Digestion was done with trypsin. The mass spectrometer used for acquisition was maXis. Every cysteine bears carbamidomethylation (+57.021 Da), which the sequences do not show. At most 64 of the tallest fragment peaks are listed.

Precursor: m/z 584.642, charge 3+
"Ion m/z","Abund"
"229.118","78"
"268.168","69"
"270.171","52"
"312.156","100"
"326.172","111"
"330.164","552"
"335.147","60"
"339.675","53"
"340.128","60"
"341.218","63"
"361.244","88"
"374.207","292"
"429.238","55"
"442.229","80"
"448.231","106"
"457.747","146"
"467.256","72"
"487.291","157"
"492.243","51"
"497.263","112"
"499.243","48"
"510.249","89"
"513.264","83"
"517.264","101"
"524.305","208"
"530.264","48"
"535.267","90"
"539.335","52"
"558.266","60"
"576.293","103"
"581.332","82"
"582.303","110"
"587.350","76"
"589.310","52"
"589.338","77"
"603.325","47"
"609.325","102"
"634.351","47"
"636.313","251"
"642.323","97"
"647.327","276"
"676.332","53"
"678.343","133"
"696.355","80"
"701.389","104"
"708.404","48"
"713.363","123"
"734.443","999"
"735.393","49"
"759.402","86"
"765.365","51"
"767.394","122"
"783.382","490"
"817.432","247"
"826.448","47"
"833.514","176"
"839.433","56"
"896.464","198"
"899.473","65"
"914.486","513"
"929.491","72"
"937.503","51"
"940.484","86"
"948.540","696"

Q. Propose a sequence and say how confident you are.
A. PIDPSVSAAPGLAQLCR (very strong)

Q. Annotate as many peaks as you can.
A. y8 (914.486) | y5 (647.327) | y7 (817.432) | y8++ (457.747) | b7-H2O (678.343) | b8 (767.394) | b3 (326.172) | y3 (448.231) | y4 (576.293) | b6 (609.325) | b5 (510.249) | int PSVSAA (513.264) | a6 (581.332) | b7 (696.355) | int PSVSA (442.229) | y2 (335.147) | b5-H2O (492.243)

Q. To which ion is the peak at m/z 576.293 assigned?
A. The ion y4 gives the peak at m/z 576.293; it corresponds to the last 4 residues (QLCR), charge 1+.

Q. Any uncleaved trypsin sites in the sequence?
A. No.

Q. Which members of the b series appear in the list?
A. b3, b5, b6, b7 and b8.